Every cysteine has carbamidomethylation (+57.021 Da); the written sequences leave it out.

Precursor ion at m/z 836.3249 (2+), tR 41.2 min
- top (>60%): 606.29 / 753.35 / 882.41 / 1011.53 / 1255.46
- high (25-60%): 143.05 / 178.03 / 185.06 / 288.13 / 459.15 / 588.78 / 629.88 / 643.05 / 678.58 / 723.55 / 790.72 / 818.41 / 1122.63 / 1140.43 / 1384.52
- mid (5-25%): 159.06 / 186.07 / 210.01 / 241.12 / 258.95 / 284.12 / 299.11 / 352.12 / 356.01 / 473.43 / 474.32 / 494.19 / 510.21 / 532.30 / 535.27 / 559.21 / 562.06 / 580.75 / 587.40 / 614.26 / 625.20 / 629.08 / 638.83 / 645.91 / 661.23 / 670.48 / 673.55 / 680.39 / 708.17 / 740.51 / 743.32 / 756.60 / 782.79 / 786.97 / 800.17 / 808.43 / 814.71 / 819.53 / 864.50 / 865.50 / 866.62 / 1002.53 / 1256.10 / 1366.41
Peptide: TGEEDEEEFFCNR[+10.0083]
Probability correct: 99%
Mods: a heavy SILAC label on R13 | Molecular formula: C62[13C]6H96N14[15N]4O29S | Theoretical neutral mass: 1670.6394 Da | Error: -2.5 ppm | Intensity explained: 37% | Bond coverage: 11 of 12 | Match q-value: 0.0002 | From protein: E3 SUMO-protein ligase RanBP2 (RANBP2, P49792) | Position in protein: 1186-1198 | Species: Homo sapiens | Measured neutral mass: 1670.635 Da | Residues the ladder does not order: T1-G2
What each peak is:
185.06  y1 +R[+10.0083]
299.11  y2 +N
459.15  y3 +C
606.29  y4 +F
753.35  y5 +F
882.41  y6 +E
1011.53  y7 +E
1140.43  y8 +E
1255.46  y9 +D
1384.52  y10 +E
159.06  b2 +TG
288.13  b3 +E
532.30  b5 +ED
661.23  b6 +E

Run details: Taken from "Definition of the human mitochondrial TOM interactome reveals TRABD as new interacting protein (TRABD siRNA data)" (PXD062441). Organism: Homo sapiens. Digestion: trypsin. The spectra come from Orbitrap Ascend, and fragmentation was by HCD. Fragment masses are of low resolution, good to about 0.5 m/z.